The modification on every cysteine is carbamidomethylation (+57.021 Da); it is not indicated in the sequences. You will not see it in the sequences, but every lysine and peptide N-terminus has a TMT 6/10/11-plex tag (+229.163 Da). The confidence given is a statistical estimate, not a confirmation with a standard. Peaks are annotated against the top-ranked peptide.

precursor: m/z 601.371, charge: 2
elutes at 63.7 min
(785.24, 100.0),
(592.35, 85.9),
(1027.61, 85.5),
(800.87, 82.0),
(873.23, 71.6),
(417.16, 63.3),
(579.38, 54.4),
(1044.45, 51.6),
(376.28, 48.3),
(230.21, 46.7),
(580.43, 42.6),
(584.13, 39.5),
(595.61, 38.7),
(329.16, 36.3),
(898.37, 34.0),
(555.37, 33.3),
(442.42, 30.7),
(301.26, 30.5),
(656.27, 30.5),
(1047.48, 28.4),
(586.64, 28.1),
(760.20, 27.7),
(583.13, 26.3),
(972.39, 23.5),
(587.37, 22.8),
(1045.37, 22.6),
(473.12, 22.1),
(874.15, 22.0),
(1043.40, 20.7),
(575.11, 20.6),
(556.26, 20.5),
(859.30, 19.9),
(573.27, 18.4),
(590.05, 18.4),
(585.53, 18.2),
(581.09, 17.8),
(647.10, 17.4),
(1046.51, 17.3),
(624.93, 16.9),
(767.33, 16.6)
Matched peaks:
y3+ +LER	417.16
y5+ +TE	647.10
y6+ +L	760.20
y7+ +I	873.23
b1+ +V	329.16
b2+ +I	442.42
b3+ +L	555.37
b4+ +T	656.27
b5+ +E	785.24
b6+ +L	898.37
b7+ +E	1027.61
b5-H2O+	767.33
a1+	301.26
precursor-H2O++	592.35
y7+ isotope	874.15
Call: VILTELER (99%)
Modified residues: only the fixed ones; Calculated monoisotopic mass: 1200.7281 Da; Matched intensity: 47%

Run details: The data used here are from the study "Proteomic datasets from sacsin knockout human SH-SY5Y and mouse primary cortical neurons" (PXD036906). Material from Mus musculus was analysed. Digest: trypsin. Note that fragmentation was by CID. The fragment scans are low resolution (about ±0.5 m/z).